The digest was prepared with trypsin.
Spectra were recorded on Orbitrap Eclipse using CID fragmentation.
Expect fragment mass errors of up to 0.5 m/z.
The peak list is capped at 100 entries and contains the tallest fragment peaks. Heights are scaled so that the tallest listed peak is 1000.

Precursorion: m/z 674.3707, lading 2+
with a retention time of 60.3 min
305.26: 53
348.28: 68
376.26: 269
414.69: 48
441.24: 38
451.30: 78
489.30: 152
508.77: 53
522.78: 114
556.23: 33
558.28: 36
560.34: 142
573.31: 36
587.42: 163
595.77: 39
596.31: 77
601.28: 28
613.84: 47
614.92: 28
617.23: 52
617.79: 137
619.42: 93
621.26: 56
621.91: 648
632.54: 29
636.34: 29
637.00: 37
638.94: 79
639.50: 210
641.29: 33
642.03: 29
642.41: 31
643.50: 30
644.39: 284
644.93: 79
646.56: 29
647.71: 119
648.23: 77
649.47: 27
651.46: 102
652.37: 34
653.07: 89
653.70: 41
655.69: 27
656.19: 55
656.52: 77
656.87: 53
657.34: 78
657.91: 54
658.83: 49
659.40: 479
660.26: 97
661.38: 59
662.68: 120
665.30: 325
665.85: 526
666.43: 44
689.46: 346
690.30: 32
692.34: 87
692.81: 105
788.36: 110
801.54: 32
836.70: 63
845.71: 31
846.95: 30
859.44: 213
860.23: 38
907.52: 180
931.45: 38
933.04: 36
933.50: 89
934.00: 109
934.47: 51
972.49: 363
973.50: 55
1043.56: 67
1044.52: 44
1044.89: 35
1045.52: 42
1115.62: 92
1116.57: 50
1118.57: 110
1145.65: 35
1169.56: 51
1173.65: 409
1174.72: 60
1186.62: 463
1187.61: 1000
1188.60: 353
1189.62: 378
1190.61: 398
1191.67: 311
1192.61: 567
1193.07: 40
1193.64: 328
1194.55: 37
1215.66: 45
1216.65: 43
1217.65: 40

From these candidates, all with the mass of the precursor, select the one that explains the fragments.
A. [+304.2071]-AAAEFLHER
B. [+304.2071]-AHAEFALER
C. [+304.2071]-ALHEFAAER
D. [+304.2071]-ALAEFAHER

Answer: D

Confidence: confident, 99%
Annotated peaks: 441.24 = y3, 659.40 = y5, 788.36 = y6, 859.44 = y7, 972.49 = y8, 376.26 = b1, 489.30 = b2, 560.34 = b3, 689.46 = b4, 907.52 = b6, 522.78 = b7++, 1173.65 = b8, 587.42 = b8++, 641.29 = y5-H2O, 348.28 = a1, 1145.65 = a8, 665.85 = precursor-H2O++, 660.26 = y5 iso1, 690.30 = b4 iso1, 973.50 = y8 iso1, 1174.72 = b8 iso1